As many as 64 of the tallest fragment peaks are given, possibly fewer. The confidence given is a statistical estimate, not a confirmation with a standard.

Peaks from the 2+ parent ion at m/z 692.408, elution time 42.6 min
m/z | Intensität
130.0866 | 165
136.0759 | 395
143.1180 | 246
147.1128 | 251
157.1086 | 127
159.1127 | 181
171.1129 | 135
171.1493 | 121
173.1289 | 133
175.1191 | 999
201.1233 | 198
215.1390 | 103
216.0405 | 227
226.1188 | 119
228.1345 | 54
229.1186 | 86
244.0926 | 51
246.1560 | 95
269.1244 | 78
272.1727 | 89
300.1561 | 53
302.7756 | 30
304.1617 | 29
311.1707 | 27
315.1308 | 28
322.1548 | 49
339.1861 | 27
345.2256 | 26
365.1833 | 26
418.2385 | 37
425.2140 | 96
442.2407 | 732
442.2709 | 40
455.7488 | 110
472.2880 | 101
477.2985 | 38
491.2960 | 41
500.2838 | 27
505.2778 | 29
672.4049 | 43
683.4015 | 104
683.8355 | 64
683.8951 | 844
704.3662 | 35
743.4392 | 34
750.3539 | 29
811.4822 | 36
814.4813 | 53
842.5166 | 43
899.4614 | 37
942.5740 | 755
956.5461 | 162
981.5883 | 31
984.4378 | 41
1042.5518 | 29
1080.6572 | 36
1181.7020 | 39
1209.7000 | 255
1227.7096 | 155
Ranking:
  RGIDKAVAAVVER | 98%
PTMs: none
Explained intensity: 61%
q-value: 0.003
Order not shown by the fragments: G2-D4, V7-A8, A9-V10
Assignments: y1 = 175.1191 | y2 = 304.1617 | y7 = 743.4392 | y8 = 814.4813 | y9 = 942.5740 | y12 = 1227.7096 | b4 = 442.2407 | b8 = 811.4822 | b10 = 981.5883 | b10^2 = 491.2960 | b11 = 1080.6572 | b12 = 1209.7000 | y1-H2O = 157.1086 | b4-NH3 = 425.2140 | a12 = 1181.7020 | precursor-H2O^2 = 683.4015 | precursor-NH3^2 = 683.8951 | GI-CO internal = 143.1180 | GI internal = 171.1129 | ID-CO internal = 201.1233 | ID internal = 229.1186

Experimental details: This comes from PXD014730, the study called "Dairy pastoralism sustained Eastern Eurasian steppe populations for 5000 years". The sample: organism: Homo sapiens (ancient); material: dental calculus; extract: demineralized, SP3 protein extraction. enzyme=trypsin. The instrument was Q Exactive.